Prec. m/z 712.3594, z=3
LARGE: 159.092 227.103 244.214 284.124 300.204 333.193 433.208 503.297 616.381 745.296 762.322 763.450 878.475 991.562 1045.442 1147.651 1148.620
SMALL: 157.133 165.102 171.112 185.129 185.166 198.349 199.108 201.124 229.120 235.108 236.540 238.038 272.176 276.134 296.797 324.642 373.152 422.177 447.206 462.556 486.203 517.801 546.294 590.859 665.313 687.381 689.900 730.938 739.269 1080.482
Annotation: y_2 +WK 333.193 | y_4 +GI 503.297 | y_5 +L 616.381 | y_6 +F 763.450 | y_7 +D 878.475 | y_8 +L 991.562 | y_10 +GV 1147.651 | y_12 2+ +PE 687.381 | b_3 +WLM[Oxidation] 447.206 | b_6 +SNN 762.322 | b_9 +PEG 1045.442 | b_6-NH3 745.296 | a_2 272.176 | internal LG 171.112 | internal PE-CO 199.108 | internal LD-CO 201.124 | internal PE 227.103 | internal LD 229.120 | internal PEG 284.124 | internal DFLG 433.208 | imm W 159.092
Best match: WLM[Oxidation]SNNPEGVLDFLGIWK (99%)
PTMs: oxidation on M3
Formula: C100H147N23O27S
Bonds covered: 10 of 17
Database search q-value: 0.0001
Protein match: PH domain-containing protein (EHI_040420, C4M2H1)
Protein's organism: Entamoeba histolytica
Residues the ladder does not order: W1-M3, S4-N6, P7-E8, G15-I16, W17-K18

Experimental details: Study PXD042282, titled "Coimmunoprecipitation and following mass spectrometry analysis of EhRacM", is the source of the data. Sample organism: Entamoeba histolytica HM-1:IMSS. Sample details: strain: HM-1:IMSS; material: trophozoites; genotype: empty vector (pEhEx-HA mock); treatment: DSP crosslinking; medium: BIS medium; extract: anti-HA co-immunoprecipitation eluate. Proteins were proteolysed with trypsin. Instrument for these spectra: Orbitrap Fusion Lumos.